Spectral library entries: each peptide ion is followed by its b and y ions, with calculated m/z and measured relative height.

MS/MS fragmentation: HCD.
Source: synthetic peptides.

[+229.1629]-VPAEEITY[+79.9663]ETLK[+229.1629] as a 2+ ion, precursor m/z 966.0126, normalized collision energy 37
329.239:100 <b1>,376.276:49 <y1>,426.291:2 <b2>,489.360:19 <y2>,497.328:6 <b3>,590.407:20 <y3>,626.371:9 <b4>,719.450:11 <y4>,755.414:17 <b5>,801.897:2 <y11^2>,
868.498:7 <b6>,962.480:9 <y5>,969.545:3 <b7>,1063.527:16 <y6>,1176.611:7 <y7>,1341.618:3 <b9>,1602.786:20 <y11>

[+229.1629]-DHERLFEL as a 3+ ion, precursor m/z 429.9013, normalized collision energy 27
132.102:22 <y1>,241.632:5 <b2^2>,306.153:2 <b3^2>,345.197:7 <b1>,384.204:14 <b4^2>,440.746:15 <b5^2>,482.256:2 <b2>,514.280:48 <b6^2>,578.801:100 <b7^2>,611.299:1 <b3>,
677.398:1 <y5>,806.441:2 <y6>

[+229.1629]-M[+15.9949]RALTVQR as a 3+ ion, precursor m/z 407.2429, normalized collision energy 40
175.119:100 <y1>,267.157:2 <b2^2>,303.178:18 <y2>,402.246:25 <y3>,409.741:2 <b5^2>,422.262:21 <y7^2>,503.294:43 <y4>,616.378:17 <y5>,687.415:19 <y6>

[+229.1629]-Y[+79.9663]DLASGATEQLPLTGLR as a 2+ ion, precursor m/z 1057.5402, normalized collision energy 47
175.119:42 <y1>,288.203:4 <y2>,345.224:12 <y3>,446.272:9 <y4>,473.200:20 <b1>,559.356:2 <y5>,588.227:100 <b2>,656.409:19 <y6>,701.311:24 <b3>,769.493:7 <y7>,
772.348:19 <b4>,859.380:4 <b5>,897.552:6 <y8>,916.401:10 <b6>,987.439:8 <b7>,1026.594:2 <y9>,1127.642:2 <y10>,1217.529:3 <b9>,1255.700:2 <y12>,1342.733:2 <y13>,
1526.854:3 <y15>

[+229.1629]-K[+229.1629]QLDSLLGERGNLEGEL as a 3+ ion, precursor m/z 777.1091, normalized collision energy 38
132.102:12 <y1>,261.145:1 <y2>,294.218:11 <b1^2>,318.166:1 <y3>,358.247:23 <b2^2>,414.789:10 <b3^2>,472.302:100 <b4^2>,515.818:35 <b5^2>,572.361:26 <b6^2>,587.428:6 <b1>,
628.903:16 <b7^2>,657.413:9 <b8^2>,715.487:3 <b2>,721.935:10 <b9^2>,799.985:2 <b10^2>,885.517:4 <b12^2>,887.458:4 <y8>,942.059:1 <b13^2>,943.598:6 <b4>,1006.581:5 <b14^2>,
1035.091:4 <b15^2>,1073.522:10 <y10>,1099.613:3 <b16^2>,1143.714:2 <b6>,1186.606:8 <y11>,1299.690:2 <y12>,1386.722:11 <y13>,1501.749:2 <y14>

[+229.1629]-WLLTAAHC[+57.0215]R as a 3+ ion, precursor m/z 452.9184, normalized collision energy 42
175.119:23 <y1>,236.608:25 <y3^2>,272.126:7 <y4^2>,307.645:2 <y5^2>,335.150:28 <y2>,416.250:100 <b1>,472.209:25 <y3>,529.334:89 <b2>,543.246:26 <y4>,614.283:21 <y5>,
642.418:22 <b3>,715.330:16 <y6>,743.465:6 <b4>,814.502:1 <b5>,828.414:2 <y7>

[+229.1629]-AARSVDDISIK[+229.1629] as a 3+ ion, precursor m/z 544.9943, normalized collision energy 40
264.676:12 <b3^2>,301.207:5 <b1>,308.192:7 <b4^2>,357.727:3 <b5^2>,372.244:6 <b2>,376.276:60 <y1>,415.240:63 <b6^2>,472.754:100 <b7^2>,489.360:21 <y2>,528.346:2 <b3>,
529.296:5 <b8^2>,572.812:13 <b9^2>,576.392:50 <y3>,629.354:3 <b10^2>,631.369:1 <y9^2>,666.888:1 <y10^2>,689.476:35 <y4>,804.503:20 <y5>,829.473:8 <b6>,919.530:6 <y6>,
944.500:21 <b7>,1018.598:2 <y7>,1057.584:3 <b8>,1105.630:3 <y8>,1144.616:8 <b9>,1257.700:2 <b10>

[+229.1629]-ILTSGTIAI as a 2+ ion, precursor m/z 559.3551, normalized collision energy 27
132.102:15 <y1>,203.139:43 <y2>,343.254:4 <b1>,557.386:7 <b3>,701.440:12 <b5>,802.487:100 <b6>,915.571:44 <b7>,986.608:15 <b8>

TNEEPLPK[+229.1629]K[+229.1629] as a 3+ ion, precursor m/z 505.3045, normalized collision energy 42
216.098:32 <b2>,345.140:12 <b3>,367.270:3 <y2^2>,376.276:17 <y1>,415.797:100 <y3^2>,472.339:16 <y4^2>,520.865:61 <y5^2>,585.387:5 <y6^2>,649.908:3 <y7^2>,733.534:2 <y2>,
830.586:12 <y3>